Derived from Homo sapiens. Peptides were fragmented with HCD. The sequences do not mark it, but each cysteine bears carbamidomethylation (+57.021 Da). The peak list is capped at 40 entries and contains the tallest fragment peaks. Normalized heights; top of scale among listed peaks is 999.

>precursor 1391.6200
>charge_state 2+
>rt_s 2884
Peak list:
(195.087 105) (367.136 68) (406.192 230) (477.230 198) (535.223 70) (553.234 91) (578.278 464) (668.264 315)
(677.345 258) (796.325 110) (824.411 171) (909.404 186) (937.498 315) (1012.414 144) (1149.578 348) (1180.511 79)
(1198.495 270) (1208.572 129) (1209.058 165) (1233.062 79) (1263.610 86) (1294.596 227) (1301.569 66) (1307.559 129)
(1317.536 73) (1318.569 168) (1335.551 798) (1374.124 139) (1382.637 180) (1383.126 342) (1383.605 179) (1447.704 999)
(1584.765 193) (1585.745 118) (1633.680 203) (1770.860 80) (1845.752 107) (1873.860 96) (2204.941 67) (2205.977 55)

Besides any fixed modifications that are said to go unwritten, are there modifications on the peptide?
No, there is none to report.

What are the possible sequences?
HGDSVDQLCWHPSNPDLFVTASGDK - 0.90

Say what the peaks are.
406.192: y4, 477.230: y5 +A, 578.278: y6 +T, 677.345: y7 +V, 824.411: y8 +F, 937.498: y9 +L, 1149.578: y11 +PD, 1263.610: y12 +N, 1447.704: y14 +PS, 1584.765: y15 +H, 1294.596: y23++, 195.087: b2 +HG, 1012.414: b9, 1198.495: b10 +W, 1335.551: b11 +H, 1633.680: b14 +PSN, 1845.752: b16 +PD, 1318.569: b24++, 1317.536: b11-H2O, 1180.511: b21-NH3++, 1307.559: a11, 1383.126: prec-NH3++

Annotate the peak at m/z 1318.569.
The m/z 1318.569 peak is b24++, meaning the first 24 residues (HGDSVDQLCWHPSNPDLFVTASGD), charge 2+.

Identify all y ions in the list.
y4, y5, y6, y7, y8, y9, y11, y12, y14, y15 and y23.